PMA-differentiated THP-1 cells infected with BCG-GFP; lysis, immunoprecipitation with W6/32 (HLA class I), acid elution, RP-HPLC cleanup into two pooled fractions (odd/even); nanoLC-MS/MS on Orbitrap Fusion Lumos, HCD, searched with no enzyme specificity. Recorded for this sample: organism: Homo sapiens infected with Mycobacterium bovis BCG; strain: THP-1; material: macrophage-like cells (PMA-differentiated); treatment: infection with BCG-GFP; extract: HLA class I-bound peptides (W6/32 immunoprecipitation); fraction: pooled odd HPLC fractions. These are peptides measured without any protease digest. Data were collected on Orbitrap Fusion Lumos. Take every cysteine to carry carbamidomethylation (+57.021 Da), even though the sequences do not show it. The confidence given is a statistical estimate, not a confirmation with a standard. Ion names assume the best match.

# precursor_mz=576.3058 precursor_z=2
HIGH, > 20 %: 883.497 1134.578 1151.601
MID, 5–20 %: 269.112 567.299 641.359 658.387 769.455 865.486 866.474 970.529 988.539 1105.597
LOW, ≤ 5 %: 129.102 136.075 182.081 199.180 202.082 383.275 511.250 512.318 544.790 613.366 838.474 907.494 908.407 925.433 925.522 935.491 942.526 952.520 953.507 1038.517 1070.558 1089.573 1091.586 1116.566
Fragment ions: 182.081 [y1 +Y], 269.112 [y2 +S], 511.250 [y4 +KN], 925.433 [y7 +REE], 1038.517 [y8 +I], 383.275 [b3 +LIR], 512.318 [b4 +E], 641.359 [b5 +E], 769.455 [b6 +K], 883.497 [b7 +N], 970.529 [b8 +S], 908.407 [y7-NH3], 865.486 [b7-H2O], 866.474 [b7-NH3], 952.520 [b8-H2O], 953.507 [b8-NH3], 199.180 [a2], 613.366 [a5], 567.299 [precursor-H2O^2], 1151.601 [precursor], 202.082 [int NS], 136.075 [imm(Y)]
Best candidate: LIREEKNSY, probability 0.99
Mods: none; Chemical formula: C50H82N14O17; Calculated monoisotopic mass: 1150.5982 Da; Explained intensity: 76%; Precursor neutral mass: 1150.597 Da; Residues whose order the peaks leave open: none